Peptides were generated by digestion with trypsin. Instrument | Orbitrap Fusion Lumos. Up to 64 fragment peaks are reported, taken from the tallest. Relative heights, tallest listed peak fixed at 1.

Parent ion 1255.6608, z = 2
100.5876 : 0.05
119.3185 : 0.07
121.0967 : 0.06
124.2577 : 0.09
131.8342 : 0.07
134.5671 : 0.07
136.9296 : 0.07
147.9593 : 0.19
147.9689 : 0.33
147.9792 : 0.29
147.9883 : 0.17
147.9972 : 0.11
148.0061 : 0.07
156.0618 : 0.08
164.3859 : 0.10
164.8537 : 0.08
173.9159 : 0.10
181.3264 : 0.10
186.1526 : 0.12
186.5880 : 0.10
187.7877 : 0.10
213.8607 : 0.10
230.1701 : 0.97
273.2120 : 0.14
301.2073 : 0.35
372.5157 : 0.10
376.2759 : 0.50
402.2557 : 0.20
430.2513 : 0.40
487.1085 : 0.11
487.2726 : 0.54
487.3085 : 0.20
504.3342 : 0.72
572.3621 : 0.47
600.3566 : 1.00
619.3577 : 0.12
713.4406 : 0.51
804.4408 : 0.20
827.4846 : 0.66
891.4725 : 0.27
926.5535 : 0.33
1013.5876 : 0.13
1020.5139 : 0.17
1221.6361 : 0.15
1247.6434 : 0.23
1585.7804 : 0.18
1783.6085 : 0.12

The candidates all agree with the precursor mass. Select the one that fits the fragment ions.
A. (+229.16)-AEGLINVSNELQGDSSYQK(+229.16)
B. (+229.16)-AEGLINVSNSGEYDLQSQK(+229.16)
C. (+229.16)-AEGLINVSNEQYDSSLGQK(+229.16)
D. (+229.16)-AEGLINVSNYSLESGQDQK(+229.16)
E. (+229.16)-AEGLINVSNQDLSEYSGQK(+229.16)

The answer is (+229.16)-AEGLINVSNYSLESGQDQK(+229.16), option D. The counts of b and y ions that match are 10 for A, 10 for B, 10 for C, 14 for D and 10 for E.

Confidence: 99%
Ion assignments:
376.2759 → y(1)+
504.3342 → y(2)+
619.3577 → y(3)+
804.4408 → y(5)+
891.4725 → y(6)+
1020.5139 → y(7)+
301.2073 → b(1)+
430.2513 → b(2)+
487.2726 → b(3)+
600.3566 → b(4)+
713.4406 → b(5)+
827.4846 → b(6)+
926.5535 → b(7)+
1013.5876 → b(8)+
487.3085 → y(2)-NH3+
273.2120 → a(1)+
402.2557 → a(2)+
572.3621 → a(4)+
230.1701 → intact tag